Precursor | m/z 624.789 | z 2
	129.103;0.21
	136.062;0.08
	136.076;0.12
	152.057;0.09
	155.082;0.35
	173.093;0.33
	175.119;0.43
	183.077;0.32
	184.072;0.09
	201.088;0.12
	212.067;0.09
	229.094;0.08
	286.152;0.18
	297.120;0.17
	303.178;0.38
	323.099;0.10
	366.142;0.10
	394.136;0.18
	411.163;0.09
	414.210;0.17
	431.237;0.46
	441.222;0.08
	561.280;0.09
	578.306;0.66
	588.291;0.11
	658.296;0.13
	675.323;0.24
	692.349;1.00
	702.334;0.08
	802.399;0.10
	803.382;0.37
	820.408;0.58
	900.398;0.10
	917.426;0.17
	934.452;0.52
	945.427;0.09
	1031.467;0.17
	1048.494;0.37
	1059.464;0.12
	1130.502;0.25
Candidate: EANNQNFQQR (very high)
Modified residues: none
Elemental formula: C50H77N19O19
Theoretical neutral mass: 1247.5643 Da
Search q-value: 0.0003
Protein match: Zinc finger CCHC domain-containing protein 8 (ZCCHC8, Q6NZY4)
Residues: 264-273
Organism: Homo sapiens
Identified fragments: 173.093 (a2) | 175.119 (y1) | 183.077 (b2-H2O) | 201.088 (b2) | 229.094 (internal NN) | 286.152 (y2-NH3) | 297.120 (b3-H2O) | 303.178 (y2) | 411.163 (b4-H2O) | 414.210 (y3-NH3) | 431.237 (y3) | 561.280 (y4-NH3) | 578.306 (y4) | 675.323 (y5-NH3) | 692.349 (y5) | 803.382 (y6-NH3) | 820.408 (y6) | 917.426 (y7-NH3) | 934.452 (y7) | 1031.467 (y8-NH3) | 1048.494 (y8)

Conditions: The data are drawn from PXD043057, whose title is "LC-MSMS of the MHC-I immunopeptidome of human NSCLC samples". Species sampled: Homo sapiens. Experimental condition: material: lung tumor tissue; clinical group: non-small cell lung carcinoma; extract: MHC class I immunoprecipitation (W6/32), eluted peptides. A protease was not used on the sample before the peptides were measured. Acquisition instrument: orbitrap.